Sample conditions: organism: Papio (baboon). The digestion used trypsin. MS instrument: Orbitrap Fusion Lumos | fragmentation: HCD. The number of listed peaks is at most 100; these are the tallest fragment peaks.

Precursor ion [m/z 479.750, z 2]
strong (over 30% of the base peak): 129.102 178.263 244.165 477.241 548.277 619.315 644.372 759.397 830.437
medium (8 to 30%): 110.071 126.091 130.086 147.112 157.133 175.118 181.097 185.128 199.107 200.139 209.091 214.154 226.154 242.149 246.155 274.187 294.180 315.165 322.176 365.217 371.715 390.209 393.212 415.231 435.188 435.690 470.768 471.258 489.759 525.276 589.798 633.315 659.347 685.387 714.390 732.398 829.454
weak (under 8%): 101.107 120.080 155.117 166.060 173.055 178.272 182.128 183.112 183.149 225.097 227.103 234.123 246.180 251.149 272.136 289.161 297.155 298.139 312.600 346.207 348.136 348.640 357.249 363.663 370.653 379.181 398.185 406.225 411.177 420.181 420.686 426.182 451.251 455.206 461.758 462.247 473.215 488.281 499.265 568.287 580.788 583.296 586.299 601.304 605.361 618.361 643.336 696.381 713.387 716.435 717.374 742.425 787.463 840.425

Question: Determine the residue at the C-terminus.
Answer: Arginine, symbol R.

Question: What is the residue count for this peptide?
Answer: It has 9 residues.

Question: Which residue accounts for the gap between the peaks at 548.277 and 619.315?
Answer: The two peaks differ by 71.038; this matches alanine (A), residue mass 71.037.

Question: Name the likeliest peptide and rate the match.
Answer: EPIAASTNR
Chance of being right: 99%

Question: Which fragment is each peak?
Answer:
- 175.118: y1
- 289.161: y2
- 390.209: y3
- 477.241: y4
- 548.277: y5
- 619.315: y6
- 732.398: y7
- 829.454: y8
- 415.231: y8 2+
- 227.103: b2
- 272.136: y2-NH3
- 601.304: y6-H2O
- 714.390: y7-H2O
- 406.225: y8-H2O 2+
- 209.091: b2-H2O
- 322.176: b3-H2O
- 393.212: b4-H2O
- 199.107: a2

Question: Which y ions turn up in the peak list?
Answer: y1, y2, y3, y4, y5, y6, y7 and y8.

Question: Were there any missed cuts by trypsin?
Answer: Missed sites: 0.

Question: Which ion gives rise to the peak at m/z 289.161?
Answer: What appears at m/z 289.161 is y2, namely the last 2 residues (NR), charge 1+.

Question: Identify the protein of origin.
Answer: Spectrin alpha chain, non-erythrocytic 1 (SPTAN1, A0A2I3MT40, Papio anubis), residues 940 to 948.